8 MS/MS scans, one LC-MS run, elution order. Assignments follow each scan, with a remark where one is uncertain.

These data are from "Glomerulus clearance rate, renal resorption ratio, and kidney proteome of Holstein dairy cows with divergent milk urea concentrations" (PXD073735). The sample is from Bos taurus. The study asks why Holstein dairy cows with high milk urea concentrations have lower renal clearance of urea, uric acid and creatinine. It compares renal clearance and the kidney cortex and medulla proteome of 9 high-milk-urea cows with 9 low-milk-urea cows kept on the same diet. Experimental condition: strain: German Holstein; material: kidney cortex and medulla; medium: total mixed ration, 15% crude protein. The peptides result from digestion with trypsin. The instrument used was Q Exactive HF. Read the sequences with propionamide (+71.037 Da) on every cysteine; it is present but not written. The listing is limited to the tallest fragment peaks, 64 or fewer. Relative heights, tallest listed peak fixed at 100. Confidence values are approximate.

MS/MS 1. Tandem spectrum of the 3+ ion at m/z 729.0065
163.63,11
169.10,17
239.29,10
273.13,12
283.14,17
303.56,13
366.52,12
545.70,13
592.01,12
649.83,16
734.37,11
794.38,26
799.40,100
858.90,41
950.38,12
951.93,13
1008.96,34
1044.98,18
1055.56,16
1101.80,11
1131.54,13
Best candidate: PANWESSDGWGAKPEGAAAQR - fairly high
Fragment assignments: 169.10 -> b2; 283.14 -> b3; 649.83 -> y13^2; 794.38 -> y16^2; 799.40 -> y8; 858.90 -> y17^2; 951.93 -> y18^2; 1008.96 -> y19^2; 1055.56 -> y11

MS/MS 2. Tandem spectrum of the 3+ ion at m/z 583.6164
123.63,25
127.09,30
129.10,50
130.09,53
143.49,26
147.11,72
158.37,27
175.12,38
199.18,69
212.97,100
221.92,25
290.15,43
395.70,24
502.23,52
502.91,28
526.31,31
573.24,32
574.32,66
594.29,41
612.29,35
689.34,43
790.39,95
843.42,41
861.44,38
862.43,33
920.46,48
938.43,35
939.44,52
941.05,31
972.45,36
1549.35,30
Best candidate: GPDGLTAFEATDN(deam)QAIK - low or GPDGLTAFEATDNQ(deam)AIK - very low
Fragment assignments (first sequence): 127.09 -> a2; 129.10 -> y1-H2O; 130.09 -> y1-NH3; 147.11 -> y1; 395.70 -> y7^2; 574.32 -> y5; 594.29 -> b7-H2O; 612.29 -> b7; 689.34 -> y6; 790.39 -> y7; 843.42 -> y8-H2O; 861.44 -> y8; 972.45 -> y9-H2O

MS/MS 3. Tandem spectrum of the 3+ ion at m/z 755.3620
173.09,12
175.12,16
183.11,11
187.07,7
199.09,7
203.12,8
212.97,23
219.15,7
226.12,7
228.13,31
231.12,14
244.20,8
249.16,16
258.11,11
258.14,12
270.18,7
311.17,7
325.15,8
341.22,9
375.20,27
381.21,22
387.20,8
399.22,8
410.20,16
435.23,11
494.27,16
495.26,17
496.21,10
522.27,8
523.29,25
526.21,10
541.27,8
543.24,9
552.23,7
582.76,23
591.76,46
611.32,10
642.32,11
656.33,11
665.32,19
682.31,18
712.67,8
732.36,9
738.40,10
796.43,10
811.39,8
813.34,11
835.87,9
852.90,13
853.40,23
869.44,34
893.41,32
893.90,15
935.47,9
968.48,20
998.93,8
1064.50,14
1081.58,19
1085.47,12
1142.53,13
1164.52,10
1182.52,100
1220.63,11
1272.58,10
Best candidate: TAVGVMPPGSAIPGTNMYNTER at M+1 - fairly high
Fragment assignments: 173.09 -> b2; 175.12 -> y1; 228.13 -> internal AVG; 311.17 -> b4-H2O; 387.20 -> y3-H2O; 410.20 -> internal PPGSA; 523.29 -> internal PPGSAI; 541.27 -> b6-H2O; 543.24 -> y9^2; 582.76 -> y10-H2O^2; 591.76 -> y10^2; 656.33 -> b7; 682.31 -> y5; 813.34 -> y6; 852.90 -> y16^2; 853.40 -> y16^2+i; 968.48 -> b11; 1081.58 -> b12; 1085.47 -> y9; 1164.52 -> y10-H2O; 1182.52 -> y10

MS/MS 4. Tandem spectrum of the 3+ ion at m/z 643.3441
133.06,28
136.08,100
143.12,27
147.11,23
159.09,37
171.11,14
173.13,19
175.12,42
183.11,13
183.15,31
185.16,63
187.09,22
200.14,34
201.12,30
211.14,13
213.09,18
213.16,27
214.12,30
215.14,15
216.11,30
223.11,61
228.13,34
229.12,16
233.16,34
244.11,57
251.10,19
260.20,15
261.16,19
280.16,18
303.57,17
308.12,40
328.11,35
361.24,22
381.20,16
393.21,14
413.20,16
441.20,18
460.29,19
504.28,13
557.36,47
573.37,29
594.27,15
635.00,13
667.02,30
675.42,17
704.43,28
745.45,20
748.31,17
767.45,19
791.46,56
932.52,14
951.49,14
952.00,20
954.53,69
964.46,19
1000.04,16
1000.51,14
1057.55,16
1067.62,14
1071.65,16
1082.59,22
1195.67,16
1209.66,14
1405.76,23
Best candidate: SYGIPDDLLYSFPVTIK - high
Fragment assignments: 136.08 -> imm(Y); 147.11 -> y1; 223.11 -> a2; 251.10 -> b2; 260.20 -> y2; 308.12 -> b3; 328.11 -> internal PDD; 361.24 -> y3; 441.20 -> internal IPDD; 557.36 -> y5; 704.43 -> y6; 748.31 -> b7; 791.46 -> y7; 954.53 -> y8; 1067.62 -> y9

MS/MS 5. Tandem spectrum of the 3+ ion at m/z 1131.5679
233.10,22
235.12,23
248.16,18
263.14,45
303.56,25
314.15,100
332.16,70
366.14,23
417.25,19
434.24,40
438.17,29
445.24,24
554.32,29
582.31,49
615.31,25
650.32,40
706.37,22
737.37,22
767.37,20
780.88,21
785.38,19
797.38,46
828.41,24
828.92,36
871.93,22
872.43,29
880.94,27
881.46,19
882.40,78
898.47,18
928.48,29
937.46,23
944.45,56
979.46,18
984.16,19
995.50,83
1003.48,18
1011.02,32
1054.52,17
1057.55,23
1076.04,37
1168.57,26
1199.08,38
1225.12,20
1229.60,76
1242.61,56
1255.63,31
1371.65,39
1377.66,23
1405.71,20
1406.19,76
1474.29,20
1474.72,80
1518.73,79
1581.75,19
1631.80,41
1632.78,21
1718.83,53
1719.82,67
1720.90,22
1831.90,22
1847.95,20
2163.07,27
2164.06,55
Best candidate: MTVIHGGADIPHPFSISLFEGQLFFTDWTK at M+1 - high
Fragment assignments: 233.10 -> b2; 235.12 -> internal PH; 248.16 -> y2; 314.15 -> b3-H2O; 332.16 -> b3; 417.25 -> a4; 434.24 -> y3; 445.24 -> b4; 582.31 -> b5; 615.31 -> b12^2; 650.32 -> y5; 737.37 -> b14^2; 767.37 -> b8; 780.88 -> b15^2; 797.38 -> y6; 828.41 -> b16-H2O^2; 828.92 -> b16-H2O^2+i; 871.93 -> b17-H2O^2; 872.43 -> b17-H2O^2+i; 880.94 -> b17^2; 882.40 -> b9; 928.48 -> b18-H2O^2; 944.45 -> y7; 995.50 -> b10; 1011.02 -> b19^2; 1057.55 -> y8; 1168.57 -> y9-NH3; 1199.08 -> y20^2; 1229.60 -> b12; 1242.61 -> y10; 1255.63 -> y21^2; 1371.65 -> y11; 1405.71 -> y25^2; 1518.73 -> y12; 1631.80 -> y13; 1718.83 -> y14; 1719.82 -> y14+i; 1831.90 -> y15; 2163.07 -> y18

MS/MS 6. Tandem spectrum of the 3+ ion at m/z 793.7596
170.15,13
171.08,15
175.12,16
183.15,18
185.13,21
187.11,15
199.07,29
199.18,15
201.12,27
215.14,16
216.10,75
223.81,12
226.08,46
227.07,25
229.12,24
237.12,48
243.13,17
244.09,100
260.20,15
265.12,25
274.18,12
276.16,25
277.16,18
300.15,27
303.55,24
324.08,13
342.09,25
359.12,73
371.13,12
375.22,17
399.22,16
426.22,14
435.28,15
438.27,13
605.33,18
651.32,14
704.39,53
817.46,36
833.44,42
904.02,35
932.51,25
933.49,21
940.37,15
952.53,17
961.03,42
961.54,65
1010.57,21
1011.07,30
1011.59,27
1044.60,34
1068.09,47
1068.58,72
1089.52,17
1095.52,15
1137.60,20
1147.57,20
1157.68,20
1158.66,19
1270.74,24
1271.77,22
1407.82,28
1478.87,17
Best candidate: NEDVNTNLAHLLNILSELVEK at M+1 - high
Fragment assignments: 185.13 -> internal LA; 201.12 -> internal LS; 215.14 -> internal EL-CO; 216.10 -> a2; 226.08 -> b2-H2O; 227.07 -> b2-NH3; 229.12 -> internal VE; 243.13 -> internal EL; 244.09 -> b2; 276.16 -> y2; 342.09 -> b3-NH3; 359.12 -> b3; 375.22 -> y3; 704.39 -> y6; 817.46 -> y7; 904.02 -> y16^2; 952.53 -> y17-NH3^2; 961.03 -> y17^2; 961.54 -> y17^2+i; 1010.57 -> y18^2; 1011.07 -> y18^2+i; 1044.60 -> y9; 1068.09 -> y19^2; 1068.58 -> y19^2+i; 1157.68 -> y10; 1270.74 -> y11; 1407.82 -> y12; 1478.87 -> y13

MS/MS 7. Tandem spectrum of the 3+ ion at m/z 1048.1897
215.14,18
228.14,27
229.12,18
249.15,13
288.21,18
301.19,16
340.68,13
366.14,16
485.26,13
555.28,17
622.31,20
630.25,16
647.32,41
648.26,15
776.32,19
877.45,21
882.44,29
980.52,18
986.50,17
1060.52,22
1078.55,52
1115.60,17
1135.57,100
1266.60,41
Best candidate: SCAESVQPFLGSILEELMGPVSSGFSELR at M+2 - fairly high
Fragment assignments: 228.14 -> internal VQ; 288.21 -> y2; 485.26 -> internal ILEE; 630.25 -> b6-H2O; 648.26 -> b6; 776.32 -> b7; 882.44 -> y8; 1078.55 -> y10; 1135.57 -> y11; 1266.60 -> y12

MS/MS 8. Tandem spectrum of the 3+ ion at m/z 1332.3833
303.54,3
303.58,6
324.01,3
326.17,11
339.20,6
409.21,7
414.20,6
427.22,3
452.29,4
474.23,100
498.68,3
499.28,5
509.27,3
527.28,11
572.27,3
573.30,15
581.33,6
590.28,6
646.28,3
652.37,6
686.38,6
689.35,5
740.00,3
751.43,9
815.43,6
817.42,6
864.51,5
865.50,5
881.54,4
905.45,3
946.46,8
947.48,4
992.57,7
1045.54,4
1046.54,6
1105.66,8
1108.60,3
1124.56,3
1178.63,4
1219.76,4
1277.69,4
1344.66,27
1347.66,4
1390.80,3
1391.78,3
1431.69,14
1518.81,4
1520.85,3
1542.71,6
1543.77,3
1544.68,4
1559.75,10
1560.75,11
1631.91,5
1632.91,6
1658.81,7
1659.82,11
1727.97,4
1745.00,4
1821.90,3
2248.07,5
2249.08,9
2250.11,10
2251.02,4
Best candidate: ADGLGIPQLLEAVLQLLPLDTYVQSPAMVMELVPSDR at M+3 - high
Fragment assignments: 326.17 -> internal PLD; 339.20 -> internal IPQ; 414.20 -> b5; 427.22 -> internal PLDT; 474.23 -> y4; 499.28 -> a6; 509.27 -> b6-H2O; 527.28 -> b6; 573.30 -> y5; 581.33 -> internal PQLLE; 590.28 -> internal PLDTY; 652.37 -> internal PQLLEA; 686.38 -> y6; 689.35 -> internal PLDTYV; 815.43 -> y7; 946.46 -> y8; 1045.54 -> y9; 1046.54 -> y9+i; 1124.56 -> y20^2; 1178.63 -> b12; 1277.69 -> b13; 1344.66 -> y12; 1390.80 -> b14; 1431.69 -> y13; 1542.71 -> y14-NH3; 1559.75 -> y14; 1560.75 -> y14+i; 1631.91 -> b16; 1632.91 -> b16+i; 1658.81 -> y15; 1659.82 -> y15+i; 1727.97 -> b17-NH3; 1745.00 -> b17; 1821.90 -> y16; 2248.07 -> y20; 2249.08 -> y20+i